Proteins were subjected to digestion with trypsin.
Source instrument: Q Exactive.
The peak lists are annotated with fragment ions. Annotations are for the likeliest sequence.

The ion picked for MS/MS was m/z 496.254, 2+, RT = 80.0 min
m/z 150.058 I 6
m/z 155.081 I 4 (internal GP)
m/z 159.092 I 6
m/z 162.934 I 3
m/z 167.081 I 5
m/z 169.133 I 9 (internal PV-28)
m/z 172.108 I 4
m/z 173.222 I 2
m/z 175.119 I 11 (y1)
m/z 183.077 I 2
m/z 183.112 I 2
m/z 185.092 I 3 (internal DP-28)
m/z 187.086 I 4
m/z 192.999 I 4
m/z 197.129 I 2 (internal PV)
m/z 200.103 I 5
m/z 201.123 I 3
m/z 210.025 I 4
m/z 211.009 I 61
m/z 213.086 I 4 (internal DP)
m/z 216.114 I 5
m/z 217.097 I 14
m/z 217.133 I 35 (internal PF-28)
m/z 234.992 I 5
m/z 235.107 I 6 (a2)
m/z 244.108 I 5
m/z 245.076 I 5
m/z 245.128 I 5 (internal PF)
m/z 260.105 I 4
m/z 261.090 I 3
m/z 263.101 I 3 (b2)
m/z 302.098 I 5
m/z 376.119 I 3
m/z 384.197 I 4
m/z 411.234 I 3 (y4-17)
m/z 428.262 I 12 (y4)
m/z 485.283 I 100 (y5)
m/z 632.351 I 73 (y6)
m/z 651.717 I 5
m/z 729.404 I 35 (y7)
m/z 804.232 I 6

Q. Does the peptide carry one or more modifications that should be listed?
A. Negative.

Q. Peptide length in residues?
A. The peptide has 9 residues.

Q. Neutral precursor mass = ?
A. A neutral mass of 990.493 Da follows from (m/z − 1.00728) × 2.

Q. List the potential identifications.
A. FDPFGPVGR, probability 0.99

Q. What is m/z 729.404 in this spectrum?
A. The peak at m/z 729.404 comes from y7, that is, the last 7 residues (PFGPVGR), charge 1+.

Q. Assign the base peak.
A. m/z 485.283 is due to y5, that is, the last 5 residues (GPVGR), charge 1+.

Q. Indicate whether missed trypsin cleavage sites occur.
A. Zero.